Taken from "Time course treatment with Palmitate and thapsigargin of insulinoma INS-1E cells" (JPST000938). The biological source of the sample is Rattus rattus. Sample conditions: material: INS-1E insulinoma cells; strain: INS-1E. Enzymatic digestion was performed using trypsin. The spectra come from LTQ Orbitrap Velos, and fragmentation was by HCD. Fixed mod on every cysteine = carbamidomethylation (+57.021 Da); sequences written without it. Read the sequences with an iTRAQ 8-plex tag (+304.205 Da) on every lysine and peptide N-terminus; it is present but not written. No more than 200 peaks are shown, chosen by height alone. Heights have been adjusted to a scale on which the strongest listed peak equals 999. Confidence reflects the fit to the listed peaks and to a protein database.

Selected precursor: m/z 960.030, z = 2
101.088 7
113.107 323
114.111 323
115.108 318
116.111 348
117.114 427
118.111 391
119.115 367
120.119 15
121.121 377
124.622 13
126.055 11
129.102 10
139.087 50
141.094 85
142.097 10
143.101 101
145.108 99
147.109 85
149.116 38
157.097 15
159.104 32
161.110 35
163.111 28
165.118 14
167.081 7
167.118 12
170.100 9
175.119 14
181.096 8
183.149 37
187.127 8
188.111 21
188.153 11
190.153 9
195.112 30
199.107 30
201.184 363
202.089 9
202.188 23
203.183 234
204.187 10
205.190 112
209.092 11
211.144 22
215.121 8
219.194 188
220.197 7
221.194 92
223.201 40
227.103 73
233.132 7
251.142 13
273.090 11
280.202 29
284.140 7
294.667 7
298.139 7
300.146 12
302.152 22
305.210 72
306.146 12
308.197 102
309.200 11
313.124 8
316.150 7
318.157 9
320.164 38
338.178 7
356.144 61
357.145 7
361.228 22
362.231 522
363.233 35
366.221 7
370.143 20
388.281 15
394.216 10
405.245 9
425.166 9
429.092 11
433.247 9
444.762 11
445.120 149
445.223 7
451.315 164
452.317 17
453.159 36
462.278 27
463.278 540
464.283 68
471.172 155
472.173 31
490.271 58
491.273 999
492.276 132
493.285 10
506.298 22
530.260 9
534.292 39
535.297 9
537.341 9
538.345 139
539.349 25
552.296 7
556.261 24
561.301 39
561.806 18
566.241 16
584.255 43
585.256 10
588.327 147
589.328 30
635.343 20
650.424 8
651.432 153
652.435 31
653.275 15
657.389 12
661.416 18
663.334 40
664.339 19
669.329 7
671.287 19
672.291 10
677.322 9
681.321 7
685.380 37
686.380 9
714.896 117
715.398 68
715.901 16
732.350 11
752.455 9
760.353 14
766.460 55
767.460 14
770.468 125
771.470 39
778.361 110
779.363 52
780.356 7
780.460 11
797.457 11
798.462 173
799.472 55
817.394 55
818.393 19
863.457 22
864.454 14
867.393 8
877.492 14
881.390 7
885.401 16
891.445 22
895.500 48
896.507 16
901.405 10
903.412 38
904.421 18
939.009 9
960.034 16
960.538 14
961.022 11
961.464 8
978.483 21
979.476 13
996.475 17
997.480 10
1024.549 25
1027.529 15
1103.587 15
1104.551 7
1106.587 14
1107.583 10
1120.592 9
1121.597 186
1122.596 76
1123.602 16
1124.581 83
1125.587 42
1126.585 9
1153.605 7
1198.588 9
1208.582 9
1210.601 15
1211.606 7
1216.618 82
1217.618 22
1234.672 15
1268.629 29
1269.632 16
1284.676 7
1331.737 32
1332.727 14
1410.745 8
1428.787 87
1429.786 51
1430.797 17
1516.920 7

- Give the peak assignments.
  451.315 = y1 +K; 538.345 = y2 +S; 651.432 = y3 +L; 766.460 = y4 +D; 1121.597 = y7 +PEE; 561.301 = y7++; 1234.672 = y8 +L; 1331.737 = y9 +P; 1428.787 = y10 +P; 714.896 = y10++; 362.231 = b1 +G; 491.273 = b2 +E; 588.327 = b3 +P; 685.380 = b4 +P; 798.462 = b5 +L; 895.500 = b6 +P; 1024.549 = b7 +E; 1153.605 = b8 +E; 1268.629 = b9 +D; 1103.587 = y7-H2O; 1104.551 = y7-NH3; 552.296 = y7-H2O++; 780.460 = b5-H2O; 877.492 = b6-H2O; 463.278 = a2; 657.389 = a4; 770.468 = a5; 960.034 = prec++; 167.118 = internal-PP-CO; 183.149 = internal-PL-CO; 195.112 = internal-PP; 199.107 = internal-EP-CO; 209.092 = internal-EP-H2O; 211.144 = internal-PL; 227.103 = internal-EP; 298.139 = internal-DLS-H2O; 308.197 = internal-PPL; 316.150 = internal-DLS; 356.144 = internal-PEE; 405.245 = internal-PPLP; 471.172 = internal-PEED; 534.292 = internal-PPLPE; 584.255 = internal-PEEDL; 663.334 = internal-PPLPEE; 671.287 = internal-PEEDLS; 305.210 = cleaved tag; 113.107 = tag reporter; 114.111 = tag reporter; 115.108 = tag reporter; 116.111 = tag reporter; 117.114 = tag reporter; 118.111 = tag reporter; 119.115 = tag reporter; 120.119 = tag reporter; 121.121 = tag reporter; 309.200 = internal-PPL 13C; 357.145 = internal-PEE 13C; 363.233 = b1 13C; 452.317 = y1 13C; 464.283 = a2 13C; 472.173 = internal-PEED 13C; 492.276 = b2 13C; 493.285 = b2 13C2; 535.297 = internal-PPLPE 13C; 539.349 = y2 13C; 561.806 = y7++ 13C; 585.256 = internal-PEEDL 13C; 589.328 = b3 13C; 652.435 = y3 13C; 664.339 = internal-PPLPEE 13C; 672.291 = internal-PEEDLS 13C; 686.380 = b4 13C; 715.398 = y10++ 13C; 715.901 = y10++ 13C2; 767.460 = y4 13C; 771.470 = a5 13C; 799.472 = b5 13C; 896.507 = b6 13C; 960.538 = prec++ 13C; 1122.596 = y7 13C; 1123.602 = y7 13C2; 1269.632 = b9 13C; 1332.727 = y9 13C; 1429.786 = y10 13C; 1430.797 = y10 13C2

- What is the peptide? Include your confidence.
  GEPPLPEEDLSK (confident)

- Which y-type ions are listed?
  y1, y2, y3, y4, y7, y8, y9 and y10.

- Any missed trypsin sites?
  Count: 0.

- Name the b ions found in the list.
  b1, b2, b3, b4, b5, b6, b7, b8 and b9.

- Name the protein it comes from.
  Eukaryotic translation initiation factor 3 subunit H (Eif3h, Q6P9U8, Rattus norvegicus), residues 292 to 303; the same sequence is also encoded elsewhere (other genes: 1).